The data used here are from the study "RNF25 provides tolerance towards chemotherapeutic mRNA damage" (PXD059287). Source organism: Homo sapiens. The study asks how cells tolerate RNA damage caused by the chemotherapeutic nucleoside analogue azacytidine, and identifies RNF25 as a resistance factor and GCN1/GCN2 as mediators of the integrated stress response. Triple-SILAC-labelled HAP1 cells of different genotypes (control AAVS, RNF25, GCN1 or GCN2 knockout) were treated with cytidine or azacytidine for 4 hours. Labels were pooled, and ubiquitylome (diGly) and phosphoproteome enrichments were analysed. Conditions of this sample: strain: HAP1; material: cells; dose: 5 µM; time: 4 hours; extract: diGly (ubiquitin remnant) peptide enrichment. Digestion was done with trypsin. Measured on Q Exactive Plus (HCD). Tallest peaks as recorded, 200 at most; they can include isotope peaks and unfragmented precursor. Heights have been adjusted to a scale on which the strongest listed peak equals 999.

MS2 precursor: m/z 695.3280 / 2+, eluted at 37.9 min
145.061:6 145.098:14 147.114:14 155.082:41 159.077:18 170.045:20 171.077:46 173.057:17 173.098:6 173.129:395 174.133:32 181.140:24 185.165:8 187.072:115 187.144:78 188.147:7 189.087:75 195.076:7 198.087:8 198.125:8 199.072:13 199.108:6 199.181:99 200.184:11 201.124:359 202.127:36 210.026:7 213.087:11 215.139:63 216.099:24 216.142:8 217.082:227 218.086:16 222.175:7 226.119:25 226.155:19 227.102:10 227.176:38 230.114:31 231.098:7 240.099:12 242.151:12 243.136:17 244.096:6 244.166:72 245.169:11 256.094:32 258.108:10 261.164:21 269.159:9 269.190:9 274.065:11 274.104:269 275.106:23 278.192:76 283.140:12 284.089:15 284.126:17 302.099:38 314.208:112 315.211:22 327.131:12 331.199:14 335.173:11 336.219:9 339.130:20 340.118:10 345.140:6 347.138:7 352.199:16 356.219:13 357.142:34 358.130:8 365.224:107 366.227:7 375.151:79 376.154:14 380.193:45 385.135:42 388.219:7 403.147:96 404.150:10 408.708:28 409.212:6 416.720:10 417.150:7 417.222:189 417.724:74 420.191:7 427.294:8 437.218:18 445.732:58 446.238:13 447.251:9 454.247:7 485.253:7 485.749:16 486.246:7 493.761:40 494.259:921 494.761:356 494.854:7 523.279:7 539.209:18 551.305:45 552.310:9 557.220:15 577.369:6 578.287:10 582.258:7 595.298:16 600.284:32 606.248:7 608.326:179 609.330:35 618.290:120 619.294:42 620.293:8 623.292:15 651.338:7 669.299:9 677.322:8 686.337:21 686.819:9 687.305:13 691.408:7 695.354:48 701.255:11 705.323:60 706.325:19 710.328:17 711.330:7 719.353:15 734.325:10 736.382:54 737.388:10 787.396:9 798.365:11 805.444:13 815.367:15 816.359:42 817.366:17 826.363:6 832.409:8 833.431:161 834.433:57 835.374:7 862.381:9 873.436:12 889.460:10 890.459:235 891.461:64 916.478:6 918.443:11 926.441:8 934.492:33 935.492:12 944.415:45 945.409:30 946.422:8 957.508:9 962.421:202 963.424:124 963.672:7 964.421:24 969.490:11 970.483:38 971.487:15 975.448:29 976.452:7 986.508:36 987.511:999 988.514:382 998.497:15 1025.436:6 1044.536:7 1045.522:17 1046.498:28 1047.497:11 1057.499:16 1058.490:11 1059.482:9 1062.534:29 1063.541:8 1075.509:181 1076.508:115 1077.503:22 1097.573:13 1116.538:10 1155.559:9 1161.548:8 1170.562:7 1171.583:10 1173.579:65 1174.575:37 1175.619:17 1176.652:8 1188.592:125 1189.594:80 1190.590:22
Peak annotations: 145.06 int(DG-28), 155.08 int(PG), 159.08 int(GE-28), 173.06 int(DG), 181.14 y1, 187.07 int(GE), 189.09 a2, 198.13 int(PQ-28), 199.07 b2-18, 199.11 int(EP-28), 217.08 b2, 218.09 b2 M+1, 226.12 int(PQ), 227.10 int(EP), 256.09 b3-18, 261.16 y2-17, 274.10 b3, 275.11 b3 M+1, 278.19 y2, 283.14 int(GPQ), 284.09 int(DGE-18), 284.13 int(GEP), 302.10 int(DGE), 365.22 y3, 366.23 y3 M+1, 375.15 a4, 376.15 a4 M+1, 380.19 int(PGPQ), 385.14 b4-18, 403.15 b4, 404.15 b4 M+1, 408.71 y7-17(2+), 409.21 y7-17(2+) M+1, 417.22 y7(2+), 417.72 y7(2+) M+1, 437.22 y8-17(2+), 445.73 y8(2+), 446.24 y8(2+) M+1, 485.25 y9-18(2+), 485.75 y9-17(2+), 486.25 y9-17(2+) M+1, 494.26 y9(2+), 494.76 y9(2+) M+1, 539.21 b6-18, 551.31 y4, 552.31 y4 M+1, 557.22 b6, 578.29 y11-18(2+), 608.33 y5, 609.33 y5 M+1, 623.29 int(PGPQGW), 686.82 precursor-17(2+), 719.35 y6-17, 736.38 y6, 737.39 y6 M+1, 833.43 y7, 834.43 y7 M+1, 873.44 y8-17, 890.46 y8, 891.46 y8 M+1, 970.48 y9-17, 971.49 y9-17 M+1, 987.51 y9, 988.51 y9 M+1, 1025.44 b10, 1155.56 y11-18, 1173.58 y11, 1174.58 y11 M+1
Ranked matches:
#1 TDGEPGPQGWSPR(+6), confident, 99%
Modified residues: a heavy SILAC label on R13 | Share of listed intensity explained: 59% | Bond coverage: 11 of 12